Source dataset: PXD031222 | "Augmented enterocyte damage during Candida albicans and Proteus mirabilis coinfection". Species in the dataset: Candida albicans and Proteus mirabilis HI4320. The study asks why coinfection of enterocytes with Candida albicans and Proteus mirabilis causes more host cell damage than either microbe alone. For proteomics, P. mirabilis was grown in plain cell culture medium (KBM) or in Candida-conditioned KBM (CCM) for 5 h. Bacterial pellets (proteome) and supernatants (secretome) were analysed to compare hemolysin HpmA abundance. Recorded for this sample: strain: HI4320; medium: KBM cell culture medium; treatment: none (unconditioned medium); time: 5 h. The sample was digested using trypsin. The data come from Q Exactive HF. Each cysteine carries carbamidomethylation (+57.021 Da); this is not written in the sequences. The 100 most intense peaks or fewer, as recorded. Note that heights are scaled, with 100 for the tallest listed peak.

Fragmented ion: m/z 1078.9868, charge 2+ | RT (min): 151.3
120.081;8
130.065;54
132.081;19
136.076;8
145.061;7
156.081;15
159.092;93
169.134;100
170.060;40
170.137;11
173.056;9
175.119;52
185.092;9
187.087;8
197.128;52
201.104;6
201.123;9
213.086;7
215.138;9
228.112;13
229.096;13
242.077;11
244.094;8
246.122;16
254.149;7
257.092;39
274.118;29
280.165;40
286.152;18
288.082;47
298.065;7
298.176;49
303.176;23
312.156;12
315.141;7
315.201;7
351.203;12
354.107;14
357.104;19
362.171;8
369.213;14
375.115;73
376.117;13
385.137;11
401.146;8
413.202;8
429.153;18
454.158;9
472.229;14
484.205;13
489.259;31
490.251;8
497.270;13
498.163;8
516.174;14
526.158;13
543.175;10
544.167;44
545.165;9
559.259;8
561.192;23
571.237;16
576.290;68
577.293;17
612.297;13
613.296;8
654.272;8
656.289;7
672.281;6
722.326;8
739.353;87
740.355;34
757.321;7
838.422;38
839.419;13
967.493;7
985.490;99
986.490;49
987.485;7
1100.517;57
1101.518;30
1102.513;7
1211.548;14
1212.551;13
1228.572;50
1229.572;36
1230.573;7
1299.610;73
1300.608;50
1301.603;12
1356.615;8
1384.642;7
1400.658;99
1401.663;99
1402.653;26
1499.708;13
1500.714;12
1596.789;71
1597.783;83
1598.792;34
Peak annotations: 120.081 [F immonium]; 136.076 [Y immonium]; 145.061 [N(+0.98)G-CO internal]; 159.092 [W immonium]; 169.134 [PV-CO internal]; 170.137 [PV-CO internal 13C]; 173.056 [N(+0.98)G internal]; 175.119 [y_1]; 185.092 [DP-CO internal]; 197.128 [PV internal]; 201.123 [VT internal]; 213.086 [DP internal]; 244.094 [QD internal]; 246.122 [a_2]; 274.118 [b_2]; 280.165 [PVT-H2O internal]; 286.152 [y_2-NH3]; 288.082 [N(+0.98)GD internal]; 298.176 [PVT internal]; 303.176 [y_2]; 312.156 [DPV internal]; 362.171 [DFV internal]; 369.213 [PVTA internal]; 375.115 [SN(+0.98)GD internal]; 376.117 [SN(+0.98)GD internal 13C]; 385.137 [N(+0.98)GDP internal]; 413.202 [DPVT internal]; 472.229 [y_3-NH3]; 489.259 [y_3]; 497.270 [PVTAQ internal]; 544.167 [b_5-NH3]; 559.259 [y_4-NH3]; 561.192 [b_5]; 576.290 [y_4]; 577.293 [y_4 13C]; 612.297 [PVTAQD internal]; 613.296 [PVTAQD internal 13C]; 722.326 [y_5-NH3]; 739.353 [y_5]; 740.355 [y_5 13C]; 757.321 [b_7]; 838.422 [y_6]; 839.419 [y_6 13C]; 985.490 [y_7]; 986.490 [y_7 13C]; 987.485 [y_7 13C2]; 1100.517 [y_8]; 1101.518 [y_8 13C]; 1102.513 [y_8 13C2]; 1211.548 [y_9-NH3]; 1212.551 [y_9-NH3 13C]; 1228.572 [y_9]; 1229.572 [y_9 13C]; 1230.573 [y_9 13C2]; 1299.610 [y_10]; 1300.608 [y_10 13C]; 1301.603 [y_10 13C2]; 1400.658 [y_11]; 1401.663 [y_11 13C]; 1596.789 [y_13]; 1597.783 [y_13 13C]; 1598.792 [y_13 13C2]
Best candidate: WSN(+0.98)GDPVTAQDFVYSWQR (high, 95%)
Modified residues: deamidation on N3 | Formula: C98H133N25O31 | Monoisotopic mass: 2155.9599 Da | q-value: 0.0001 | Protein: Periplasmic oligopeptide-binding protein OppA (oppA, B4EXB0) | Taxon: Proteus mirabilis | Residues whose order the peaks leave open: W1-S2, N3-D5, P6-V7